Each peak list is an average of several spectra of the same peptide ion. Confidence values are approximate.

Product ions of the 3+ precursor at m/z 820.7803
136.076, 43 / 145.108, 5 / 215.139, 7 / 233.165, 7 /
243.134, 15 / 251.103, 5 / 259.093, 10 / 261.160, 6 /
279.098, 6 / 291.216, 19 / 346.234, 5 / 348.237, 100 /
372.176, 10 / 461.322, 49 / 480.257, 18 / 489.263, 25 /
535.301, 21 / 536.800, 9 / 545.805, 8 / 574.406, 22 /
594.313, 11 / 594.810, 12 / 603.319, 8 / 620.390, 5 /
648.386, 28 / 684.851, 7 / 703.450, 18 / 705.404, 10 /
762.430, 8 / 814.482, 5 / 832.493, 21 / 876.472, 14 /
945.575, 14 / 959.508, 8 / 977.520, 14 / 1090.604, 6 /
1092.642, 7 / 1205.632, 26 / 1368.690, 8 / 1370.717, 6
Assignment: (+144.10)-IYNIGGNTIDYFLEELLGK(+144.10), high
Formula: C109[13C]6H178N24[15N]2O33 | Cleavages seen: 16 of 18 | Residues the ladder does not order: I1-N3
Peak identities:
ion	m/z
imm(Y)	136.076
whole tag	145.108
internal-TI	215.139
internal-FL-CO	233.165
internal-LE	243.134
internal-DY-CO	251.103
internal-EE	259.093
internal-FL	261.160
internal-DY	279.098
y1	291.216
y2	348.237
internal-LEE	372.176
y3	461.322
b3	535.301
y4	574.406
a4	620.390
b4	648.386
y5	703.450
b5	705.404
b6	762.430
y6-H2O	814.482
y6	832.493
b7	876.472
y7	945.575
b8-H2O	959.508
b8	977.520
b9	1090.604
y8	1092.642
b10	1205.632
b11	1368.690

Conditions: Species of origin: Plasmodium falciparum. Fragmentation: HCD.